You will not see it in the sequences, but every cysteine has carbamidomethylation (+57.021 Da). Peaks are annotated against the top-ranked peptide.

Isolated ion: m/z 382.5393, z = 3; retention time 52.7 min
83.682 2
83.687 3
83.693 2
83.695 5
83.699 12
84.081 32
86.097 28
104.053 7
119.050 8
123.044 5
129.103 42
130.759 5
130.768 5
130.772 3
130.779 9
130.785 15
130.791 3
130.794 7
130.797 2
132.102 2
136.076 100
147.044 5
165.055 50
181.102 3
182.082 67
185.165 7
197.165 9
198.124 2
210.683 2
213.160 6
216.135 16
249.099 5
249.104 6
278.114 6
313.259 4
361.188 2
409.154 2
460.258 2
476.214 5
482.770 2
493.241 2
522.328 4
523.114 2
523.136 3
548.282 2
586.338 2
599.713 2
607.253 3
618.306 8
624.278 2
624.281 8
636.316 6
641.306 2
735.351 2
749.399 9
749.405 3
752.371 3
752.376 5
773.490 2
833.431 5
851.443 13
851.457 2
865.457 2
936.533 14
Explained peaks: 84.081 is Imm-K-NH3; 86.097 is Imm-L/I; 104.053 is Imm-M; 136.076 is Imm-Y; 182.082 is y1; 185.165 is internal-VL-CO; 198.124 is b2-H2O; 213.160 is internal-VL; 216.135 is b2; 278.114 is internal-YN; 361.188 is b3-H2O; 409.154 is internal-YNM; 476.214 is b4-NH3; 482.770 is b8²⁺; 493.241 is b4; 522.328 is y4; 607.253 is b5-NH3; 624.281 is b5; 735.351 is b6-NH3; 752.376 is b6; 833.431 is b7-H2O; 851.443 is b7
Proposed peptides: {"SKYNMKVLY": "98%"}
Error: +0.9 ppm
Backbone bonds with an ion: 6 of 8
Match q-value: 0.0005
Taxon: Homo sapiens

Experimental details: This one is from Homo sapiens. No protease step here; the peptides were measured undigested. The measurements were made on Q Exactive HF.